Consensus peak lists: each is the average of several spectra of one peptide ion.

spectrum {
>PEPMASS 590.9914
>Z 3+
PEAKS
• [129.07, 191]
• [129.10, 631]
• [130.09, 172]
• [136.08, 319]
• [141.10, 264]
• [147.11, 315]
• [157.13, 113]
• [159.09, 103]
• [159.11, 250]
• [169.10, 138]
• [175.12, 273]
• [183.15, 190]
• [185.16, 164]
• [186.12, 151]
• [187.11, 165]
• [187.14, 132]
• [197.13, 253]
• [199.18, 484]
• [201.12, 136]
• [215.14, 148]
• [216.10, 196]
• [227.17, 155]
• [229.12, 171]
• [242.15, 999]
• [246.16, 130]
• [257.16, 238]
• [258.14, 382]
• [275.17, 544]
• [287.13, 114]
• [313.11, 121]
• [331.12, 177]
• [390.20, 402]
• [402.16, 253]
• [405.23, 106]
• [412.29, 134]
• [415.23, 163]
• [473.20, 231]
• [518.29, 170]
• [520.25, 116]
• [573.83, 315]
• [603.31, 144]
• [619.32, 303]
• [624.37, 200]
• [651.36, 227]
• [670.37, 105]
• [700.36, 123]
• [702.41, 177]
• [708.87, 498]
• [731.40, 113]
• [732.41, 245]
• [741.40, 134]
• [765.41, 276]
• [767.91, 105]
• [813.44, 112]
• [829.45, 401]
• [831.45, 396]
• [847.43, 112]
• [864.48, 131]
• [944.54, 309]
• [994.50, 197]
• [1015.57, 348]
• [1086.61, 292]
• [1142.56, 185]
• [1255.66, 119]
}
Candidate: GALIDSQAAIEALKN[Deamidated]QK - secure, 99%
Molecular formula: C76H131N21O27; From protein: D-lactate dehydrogenase (ldhA, P52643); Organism: Escherichia coli; Order taken from the database: G1-A2, S6-Q7, A12-L13
What each peak is: 129.07 -> b2+, 129.10 -> y1-H2O+, 130.09 -> y1-NH3+, 147.11 -> y1+, 242.15 -> b3+, 257.16 -> y2-H2O+, 258.14 -> y2-NH3+, 275.17 -> y2+, 287.13 -> internal-SQA, 313.11 -> internal-DSQ-H2O, 331.12 -> internal-DSQ, 390.20 -> y3+, 402.16 -> internal-DSQA, 518.29 -> y4+, 651.36 -> y12++, 700.36 -> y13-NH3++, 702.41 -> y6+, 708.87 -> y13++, 765.41 -> y14++, 813.44 -> y7-H2O+, 831.45 -> y7+, 944.54 -> y8+, 1015.57 -> y9+, 1086.61 -> y10+

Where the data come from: The sample comes from Escherichia coli. Fragmented by HCD.